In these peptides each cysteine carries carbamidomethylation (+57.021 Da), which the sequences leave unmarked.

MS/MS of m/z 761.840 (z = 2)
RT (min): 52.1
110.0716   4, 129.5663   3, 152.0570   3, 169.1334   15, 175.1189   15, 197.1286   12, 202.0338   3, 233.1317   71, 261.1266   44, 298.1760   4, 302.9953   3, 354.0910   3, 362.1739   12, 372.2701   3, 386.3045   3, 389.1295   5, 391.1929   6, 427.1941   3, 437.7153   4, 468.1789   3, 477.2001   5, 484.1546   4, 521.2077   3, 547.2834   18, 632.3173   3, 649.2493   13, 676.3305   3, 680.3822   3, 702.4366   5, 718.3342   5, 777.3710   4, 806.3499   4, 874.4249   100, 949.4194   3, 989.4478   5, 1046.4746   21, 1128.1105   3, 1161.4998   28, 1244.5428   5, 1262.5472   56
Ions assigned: y1 +R 175.12; y3 +TD 391.19; y5 +GV 547.28; y6 +E 676.33; y7 +T 777.37; y8 +P 874.42; y8 2+ 437.72; y9 +D 989.45; y10 +G 1046.47; y11 +D 1161.50; y12 +T 1262.55; b2 +M(ox)L 261.13; b3 +T 362.17; b4 +D 477.20; b6 +GD 649.25; y12-H2O 1244.54; b2-CH4SO 197.13; b3-CH4SO 298.18; a2 233.13; int TDGD 389.13
Interpretation: M(ox)LTDGDPTEGVTDR 99%
Mods: oxidation on M1; Molecular formula: C60H99N17O27S; Cleavages seen: 10 of 13; Precursor neutral mass: 1521.665 Da

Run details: The sample originates from Homo sapiens. Experimental condition: extract: depleted plasma, basic reversed-phase peptide fraction; fraction: 1. These are HCD spectra.